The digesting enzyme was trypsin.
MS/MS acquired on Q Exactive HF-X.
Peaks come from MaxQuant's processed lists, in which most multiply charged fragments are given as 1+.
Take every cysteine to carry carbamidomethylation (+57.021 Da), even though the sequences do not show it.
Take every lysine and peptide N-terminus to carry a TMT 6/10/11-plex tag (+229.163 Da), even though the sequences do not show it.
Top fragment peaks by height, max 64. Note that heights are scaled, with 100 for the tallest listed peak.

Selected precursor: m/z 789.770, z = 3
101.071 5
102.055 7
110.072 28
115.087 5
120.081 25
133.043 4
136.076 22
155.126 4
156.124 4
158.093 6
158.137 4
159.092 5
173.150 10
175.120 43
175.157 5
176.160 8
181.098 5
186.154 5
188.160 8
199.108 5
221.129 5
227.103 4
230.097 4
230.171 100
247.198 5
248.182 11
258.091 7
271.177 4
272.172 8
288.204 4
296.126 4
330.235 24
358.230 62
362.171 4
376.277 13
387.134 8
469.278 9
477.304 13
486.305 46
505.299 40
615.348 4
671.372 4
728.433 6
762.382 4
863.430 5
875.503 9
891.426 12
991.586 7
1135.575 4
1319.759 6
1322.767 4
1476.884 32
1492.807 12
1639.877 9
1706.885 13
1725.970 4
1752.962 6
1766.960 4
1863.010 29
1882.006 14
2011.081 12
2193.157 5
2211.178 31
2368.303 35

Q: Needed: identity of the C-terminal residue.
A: Residue: arginine (R).

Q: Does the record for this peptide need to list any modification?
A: No modification to report.

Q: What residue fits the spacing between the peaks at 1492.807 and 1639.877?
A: The observed gap, 147.070, agrees with the residue mass of phenylalanine (F), 147.068.

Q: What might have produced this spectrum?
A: QFPCEPFKFLEPTLR (prob. 0.99)

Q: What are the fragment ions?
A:
ion	m/z
Imm-Q	101.07
Imm-E	102.06
Imm-F	120.08
Imm-C(cam)	133.04
y1-NH3	158.09
y1	175.12
internal PT-H2O	181.10
internal PT	199.11
internal EP	227.10
internal PC-CO	230.10
tag ion	230.17
internal PC	258.09
y2-NH3	271.18
y2	288.20
a1	330.24
b1	358.23
internal PCE	387.13
y4-NH3	469.28
a2	477.30
y4	486.31
b2	505.30
y5	615.35
y6	728.43
b4	762.38
a5	863.43
y7	875.50
b5	891.43
internal PFKFLE	991.59
y10	1476.88
b8	1492.81
b9	1639.88
b10	1752.96
y13	1863.01
b11	1882.01

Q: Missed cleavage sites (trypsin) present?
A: 1, C-terminal to K8.

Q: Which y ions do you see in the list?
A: y1, y2, y4, y5, y6, y7, y10 and y13.

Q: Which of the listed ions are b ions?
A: b1, b2, b4, b5, b8, b9, b10 and b11.